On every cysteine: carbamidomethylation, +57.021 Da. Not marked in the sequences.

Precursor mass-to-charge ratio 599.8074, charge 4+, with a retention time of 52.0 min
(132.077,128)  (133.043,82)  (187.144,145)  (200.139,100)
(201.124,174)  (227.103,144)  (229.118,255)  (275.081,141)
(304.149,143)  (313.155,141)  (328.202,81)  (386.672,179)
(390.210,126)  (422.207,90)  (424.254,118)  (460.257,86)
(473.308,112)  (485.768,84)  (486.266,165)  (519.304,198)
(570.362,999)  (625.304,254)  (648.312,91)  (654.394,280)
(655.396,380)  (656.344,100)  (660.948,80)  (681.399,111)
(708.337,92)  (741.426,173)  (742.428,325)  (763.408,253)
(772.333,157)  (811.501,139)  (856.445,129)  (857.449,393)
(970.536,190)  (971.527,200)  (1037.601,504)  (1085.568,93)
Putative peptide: KFTTM[Oxidation]M[Oxidation]VTLNCPELQPPTKK
Estimated confidence: 0.90
Elemental formula: C104H174N26O32S3; Precursor error: +2.3 ppm; Bond coverage: 8 of 19; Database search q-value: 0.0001; Neutral mass: 2395.200 Da; Order not fixed by the main ion series: K1-M5, T8-L9, N10-C11, P12-E13, L14-Q15, P17-K20
Peaks accounted for: 473.308 is y4+, 570.362 is y5+, 811.501 is y7+, 1037.601 is y9+, 519.304 is y9++, 656.344 is y11++, 763.408 is y13++, 625.304 is b5+, 313.155 is b5++, 772.333 is b6+, 386.672 is b6++, 681.399 is y6-NH3+, 460.257 is b4-H2O+, 304.149 is b5-H2O++, 708.337 is b6-CH4SO+, 201.124 is internal VT, 227.103 is internal PE, 275.081 is internal NC, 424.254 is internal PPTK, 133.043 is imm C(cam)

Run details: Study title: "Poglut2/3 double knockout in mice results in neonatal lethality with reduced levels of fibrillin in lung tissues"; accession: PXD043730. The analysed material came from Mus musculus. Proteins were proteolysed with trypsin. Spectra from Q Exactive, fragmentation method HCD.